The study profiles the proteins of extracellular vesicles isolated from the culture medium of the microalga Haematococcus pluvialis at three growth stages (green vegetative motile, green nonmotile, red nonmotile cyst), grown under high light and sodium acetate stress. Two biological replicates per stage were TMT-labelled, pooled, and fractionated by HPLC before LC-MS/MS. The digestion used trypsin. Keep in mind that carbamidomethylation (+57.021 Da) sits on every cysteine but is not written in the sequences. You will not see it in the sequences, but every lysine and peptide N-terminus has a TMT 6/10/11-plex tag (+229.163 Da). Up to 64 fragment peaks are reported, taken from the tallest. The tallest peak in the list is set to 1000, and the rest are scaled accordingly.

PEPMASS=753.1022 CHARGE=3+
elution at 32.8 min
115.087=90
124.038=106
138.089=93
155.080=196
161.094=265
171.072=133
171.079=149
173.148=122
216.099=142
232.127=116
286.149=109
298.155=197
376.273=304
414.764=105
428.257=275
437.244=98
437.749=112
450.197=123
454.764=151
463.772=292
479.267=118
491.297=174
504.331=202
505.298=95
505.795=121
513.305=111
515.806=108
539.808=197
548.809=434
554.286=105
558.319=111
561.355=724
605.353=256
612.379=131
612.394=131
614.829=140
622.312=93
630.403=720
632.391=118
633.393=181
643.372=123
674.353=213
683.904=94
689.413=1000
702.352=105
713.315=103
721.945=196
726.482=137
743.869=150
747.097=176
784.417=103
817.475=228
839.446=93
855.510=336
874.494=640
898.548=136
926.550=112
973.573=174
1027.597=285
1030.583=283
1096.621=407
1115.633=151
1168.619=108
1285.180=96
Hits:
1) VITSPQATSIGVGQGAGQK	confident
PTMs: only the fixed ones
Molecular formula: C92[13C]8H171N25[15N]2O31
Calculated monoisotopic mass: 2256.2843 Da
Error: +0.2 ppm
Matched intensity: 45%
Backbone bonds with an ion: 12 of 18
From protein: Aminotran_1_2 domain-containing protein (HaLaN_03004, A0A699YDI5)
Stretches of unproven order: V1-S4, P5-Q6, S9-I10, G11-V12
Peak assignments: y5 = 689.413 | y3 = 561.355 | b4 = 630.403 | y7 = 874.494 | b9-H2O = 1096.621 | b6 = 855.510 | y1 = 376.273 | b8 = 1027.597 | y9 = 1030.583 | y6 = 817.475 | y2 = 504.331 | parent-H2O 3+ = 747.097 | b4-H2O = 612.394 | y4 = 632.391 | y7 2+ = 437.749 | b7 = 926.550